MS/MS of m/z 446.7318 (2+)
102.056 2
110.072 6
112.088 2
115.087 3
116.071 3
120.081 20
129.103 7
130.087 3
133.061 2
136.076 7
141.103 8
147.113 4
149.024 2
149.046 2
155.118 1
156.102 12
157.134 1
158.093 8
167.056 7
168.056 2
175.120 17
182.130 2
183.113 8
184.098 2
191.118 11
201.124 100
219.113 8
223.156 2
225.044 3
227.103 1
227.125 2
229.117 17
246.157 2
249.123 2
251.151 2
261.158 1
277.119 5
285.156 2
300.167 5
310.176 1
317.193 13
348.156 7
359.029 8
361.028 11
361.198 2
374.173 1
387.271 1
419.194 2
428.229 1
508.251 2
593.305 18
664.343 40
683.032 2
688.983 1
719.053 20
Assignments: 102.06 imm. E; 112.09 imm. R-NH3; 120.08 imm. F; 158.09 y1-NH3; 175.12 y1; 191.12 AF-CO internal; 201.12 a2; 219.11 AF internal; 229.12 b2; 246.16 y2; 249.12 FE-CO internal; 277.12 FE internal; 300.17 y3-NH3; 317.19 y3; 348.16 AFE internal; 419.19 AFEA internal; 428.23 y4-H2O; 593.31 y5; 664.34 y6
Best match: DIAFEAAR (confident)
PTMs: none | Elemental formula: C39H61N11O13 | Precursor error: +4.5 ppm | Explained intensity: 66% | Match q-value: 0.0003 | Precursor neutral mass: 891.449 Da

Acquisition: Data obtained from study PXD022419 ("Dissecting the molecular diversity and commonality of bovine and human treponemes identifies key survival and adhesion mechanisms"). Experimental condition: material: cell pellet. Digestion: trypsin. Mass spectrometer used: Q Exactive.